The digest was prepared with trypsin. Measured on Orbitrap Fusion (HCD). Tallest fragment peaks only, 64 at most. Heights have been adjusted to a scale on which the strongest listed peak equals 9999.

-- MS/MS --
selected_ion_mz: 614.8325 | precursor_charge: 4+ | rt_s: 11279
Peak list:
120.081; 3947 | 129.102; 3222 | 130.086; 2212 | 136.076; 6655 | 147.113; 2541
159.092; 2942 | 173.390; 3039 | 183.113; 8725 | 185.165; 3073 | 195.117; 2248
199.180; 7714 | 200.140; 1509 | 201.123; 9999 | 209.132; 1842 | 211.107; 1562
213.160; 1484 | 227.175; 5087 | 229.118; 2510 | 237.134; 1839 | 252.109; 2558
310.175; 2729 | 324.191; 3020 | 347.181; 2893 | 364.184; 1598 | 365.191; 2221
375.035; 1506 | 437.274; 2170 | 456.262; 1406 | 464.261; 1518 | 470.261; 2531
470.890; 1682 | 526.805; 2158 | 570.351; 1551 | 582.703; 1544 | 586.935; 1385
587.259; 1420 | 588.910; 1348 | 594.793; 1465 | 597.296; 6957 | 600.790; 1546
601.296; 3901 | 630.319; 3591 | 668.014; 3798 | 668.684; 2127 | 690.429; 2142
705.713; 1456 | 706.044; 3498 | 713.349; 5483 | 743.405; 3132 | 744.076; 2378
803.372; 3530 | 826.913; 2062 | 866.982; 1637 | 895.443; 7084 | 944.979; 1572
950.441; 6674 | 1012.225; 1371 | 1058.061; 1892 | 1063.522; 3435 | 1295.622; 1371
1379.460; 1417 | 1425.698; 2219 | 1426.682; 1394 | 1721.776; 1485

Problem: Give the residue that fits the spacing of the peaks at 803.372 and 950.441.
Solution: It works out to 147.069, which fits phenylalanine (F) (residue mass 147.068).

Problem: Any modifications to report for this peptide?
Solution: None.

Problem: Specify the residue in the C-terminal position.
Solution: That is lysine (K).

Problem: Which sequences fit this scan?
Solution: EVLLLVHNLPQHLFGYSWYK
Confidence: very high

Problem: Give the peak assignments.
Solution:
immonium F 120.081
y_1-18 129.102
y_1-17 130.086
immonium Y 136.076
y_1 147.113
immonium W 159.092
VL-28 internal 185.165
LL-28 internal 199.180
a_2 201.123
b_2-18 211.107
VL internal 213.160
LL internal 227.175
b_2 229.118
VH internal 237.134
HN internal 252.109
y_2 310.175
b_3-18 324.191
HNL internal 365.191
b_4-18 437.274
LVHN internal 464.261
y_14^3 597.296
y_9^2 600.790
y_15^3 630.319
y_16^3 668.014
y_17^3 705.713
y_17^3 M+1 706.044
y_11^2 713.349
y_18^3 743.405
y_6 803.372
y_13^2 826.913
y_14^2 895.443
y_15^2 944.979
y_7 950.441
y_17^2 1058.061
y_8 1063.522
y_11 1425.698

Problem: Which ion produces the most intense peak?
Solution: It is a_2 at m/z 201.123: the first 2 residues (EV), charge 1+, minus CO.

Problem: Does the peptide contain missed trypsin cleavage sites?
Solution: No.